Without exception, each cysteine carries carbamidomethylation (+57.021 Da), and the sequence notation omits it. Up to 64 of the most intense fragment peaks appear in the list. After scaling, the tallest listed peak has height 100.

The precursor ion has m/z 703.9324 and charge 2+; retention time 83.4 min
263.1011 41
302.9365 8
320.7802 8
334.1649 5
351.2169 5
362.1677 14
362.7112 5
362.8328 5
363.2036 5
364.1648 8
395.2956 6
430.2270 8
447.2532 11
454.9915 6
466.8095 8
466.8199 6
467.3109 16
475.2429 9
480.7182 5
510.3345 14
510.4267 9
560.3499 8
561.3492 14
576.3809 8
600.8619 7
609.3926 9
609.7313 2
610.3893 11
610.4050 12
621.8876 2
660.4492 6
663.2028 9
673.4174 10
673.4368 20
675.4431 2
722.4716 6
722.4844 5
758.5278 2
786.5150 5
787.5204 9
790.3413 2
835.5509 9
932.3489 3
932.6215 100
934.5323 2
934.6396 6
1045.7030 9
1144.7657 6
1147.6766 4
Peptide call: FDVIPILVHLLK, probability 0.99
Modifications: none
Theoretical neutral mass: 1405.8697 Da
Precursor error: -13.8 ppm
Intensity explained: 47%
Bond coverage: 6 of 11
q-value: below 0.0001
Observed mass: 1405.850 Da
Residues the ladder does not order: F1-D2, P5-I6, L7-V8, H9-L10, L11-K12
Assignments:
510.3345 → y4
722.4844 → y6
932.6215 → y8
466.8095 → y8^2
1045.7030 → y9
1144.7657 → y10
263.1011 → b2
362.1677 → b3
1147.6766 → b10
560.3499 → internal PILVH
673.4368 → internal PILVHL

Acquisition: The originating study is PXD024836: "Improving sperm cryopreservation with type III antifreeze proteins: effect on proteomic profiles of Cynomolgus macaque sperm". Sample details: organism: Macaca fascicularis; material: sperm. Digestion: trypsin. Mass spectrometer used: timsTOF Pro.